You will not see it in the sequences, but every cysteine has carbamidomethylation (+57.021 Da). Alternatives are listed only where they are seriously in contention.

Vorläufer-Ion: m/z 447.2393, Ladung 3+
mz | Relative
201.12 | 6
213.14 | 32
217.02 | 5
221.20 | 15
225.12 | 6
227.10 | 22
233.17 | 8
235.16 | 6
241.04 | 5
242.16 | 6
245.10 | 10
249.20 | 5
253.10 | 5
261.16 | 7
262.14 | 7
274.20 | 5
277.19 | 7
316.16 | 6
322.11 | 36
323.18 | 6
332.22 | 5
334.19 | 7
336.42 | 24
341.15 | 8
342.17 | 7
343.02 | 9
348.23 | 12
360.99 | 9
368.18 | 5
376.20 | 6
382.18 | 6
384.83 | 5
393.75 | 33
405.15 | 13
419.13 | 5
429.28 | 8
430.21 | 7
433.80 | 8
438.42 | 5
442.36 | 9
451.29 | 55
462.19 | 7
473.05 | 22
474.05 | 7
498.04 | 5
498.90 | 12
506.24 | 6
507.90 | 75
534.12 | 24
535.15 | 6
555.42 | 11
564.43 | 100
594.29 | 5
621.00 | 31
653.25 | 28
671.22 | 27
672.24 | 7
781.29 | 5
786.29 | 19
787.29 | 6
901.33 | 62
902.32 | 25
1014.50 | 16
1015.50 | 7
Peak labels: {"274.20": "y2 +VR", "405.15": "y3 +M", "534.12": "y4 +E", "671.22": "y5 +H", "336.42": "y5^2", "786.29": "y6 +D", "393.75": "y6^2", "901.33": "y7 +D", "451.29": "y7^2", "1014.50": "y8 +I", "507.90": "y8^2", "564.43": "y9^2 +L", "621.00": "y10^2 +L", "213.14": "b2 +VL", "653.25": "y5-H2O", "442.36": "y7-H2O^2", "498.90": "y8-H2O^2", "555.42": "y9-H2O^2", "535.15": "y4 isotope", "672.24": "y5 isotope", "787.29": "y6 isotope", "902.32": "y7 isotope", "1015.50": "y8 isotope"}
Leading candidate: VLLIDDHEMVR (99%)
Modified residues: none
Theoretical neutral mass: 1338.6966 Da
Precursor mass error: -0.4 ppm
Observed mass: 1338.696 Da

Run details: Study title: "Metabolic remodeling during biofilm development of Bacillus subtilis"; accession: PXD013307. The analysed material came from Bacillus subtilis subsp. subtilis NCIB 3610 = ATCC 6051 = DSM 10. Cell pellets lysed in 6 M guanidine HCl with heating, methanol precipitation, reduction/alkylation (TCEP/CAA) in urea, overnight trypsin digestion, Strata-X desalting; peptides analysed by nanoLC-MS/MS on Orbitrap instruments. Sample details: strain: NCIB 3610; material: pellicle biofilm cells; time: 32 h. Proteins were proteolysed with trypsin. Note that fragmentation was by HCD. Fragments were measured at unit resolution, so match them within 0.5 m/z.